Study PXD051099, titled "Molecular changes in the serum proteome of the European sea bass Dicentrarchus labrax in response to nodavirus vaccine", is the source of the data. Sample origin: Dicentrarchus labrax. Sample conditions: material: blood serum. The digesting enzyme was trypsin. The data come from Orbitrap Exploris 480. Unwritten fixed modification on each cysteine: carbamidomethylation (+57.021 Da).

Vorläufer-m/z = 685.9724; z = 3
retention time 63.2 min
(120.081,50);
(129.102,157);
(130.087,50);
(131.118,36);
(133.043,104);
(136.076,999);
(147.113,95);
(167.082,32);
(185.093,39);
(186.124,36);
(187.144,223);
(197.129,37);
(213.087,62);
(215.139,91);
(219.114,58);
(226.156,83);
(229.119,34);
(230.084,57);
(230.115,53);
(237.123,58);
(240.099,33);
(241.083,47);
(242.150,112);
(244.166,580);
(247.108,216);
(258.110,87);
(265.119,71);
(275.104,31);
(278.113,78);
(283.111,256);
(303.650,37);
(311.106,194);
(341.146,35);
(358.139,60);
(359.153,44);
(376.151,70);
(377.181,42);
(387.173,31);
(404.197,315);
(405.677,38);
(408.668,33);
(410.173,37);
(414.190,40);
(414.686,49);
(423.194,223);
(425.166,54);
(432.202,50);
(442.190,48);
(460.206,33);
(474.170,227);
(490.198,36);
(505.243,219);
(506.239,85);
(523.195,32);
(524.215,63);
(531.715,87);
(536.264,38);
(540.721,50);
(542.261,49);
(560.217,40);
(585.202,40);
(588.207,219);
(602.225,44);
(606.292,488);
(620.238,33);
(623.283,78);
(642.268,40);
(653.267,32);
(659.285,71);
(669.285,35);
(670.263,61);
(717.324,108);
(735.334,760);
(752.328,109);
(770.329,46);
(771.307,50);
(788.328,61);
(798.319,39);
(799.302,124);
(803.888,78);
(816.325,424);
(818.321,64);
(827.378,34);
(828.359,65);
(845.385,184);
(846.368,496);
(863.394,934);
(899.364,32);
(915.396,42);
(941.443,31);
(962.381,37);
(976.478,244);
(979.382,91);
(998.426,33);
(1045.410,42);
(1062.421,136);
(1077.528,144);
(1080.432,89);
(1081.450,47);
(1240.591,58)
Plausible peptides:
* M[+15.9949]YYNVEYTIQETTCPK [secure, 99%]
Explained intensity: 81%
Cleavages seen: 13 of 15
Protein: Cystatin fetuin-B-type domain-containing protein (A0A8P4G3X5)
Precursor neutral mass: 2054.895 Da
Stretches of unproven order: M1-Y2, V5-E6
Ion assignments:
y1-18 129.102
y1-17 130.087
imm. C(cam) 133.043
imm. Y 136.076
y1 147.113
internal TI-28 187.144
internal TI-18 197.129
internal TI 215.139
y2-18 226.156
internal VE 229.119
internal QE-28 230.115
internal YT-28 237.123
internal QE-18 240.099
internal IQ 242.150
y2 244.166
b2-64 247.108
internal QE 258.110
internal YT 265.119
internal YN 278.113
a2 283.111
y5^2 303.650
b2 311.106
internal YNV 377.181
y3-17 387.173
y3 404.197
b3-64 410.173
y7-18^2 423.194
y7^2 432.202
internal QETT 460.206
b3 474.170
y4 505.243
b4-64 524.215
a4 560.217
b4 588.207
y5 606.292
b5-64 623.283
y6-18 717.324
y6 735.334
b6-64 752.328
a6 788.328
b6-18 798.319
b6-17 799.302
b6 816.325
y7-18 845.385
y7-17 846.368
y7 863.394
y8 976.478
b7 979.382
b8-18 1062.421
y9 1077.528
b8 1080.432
y10 1240.591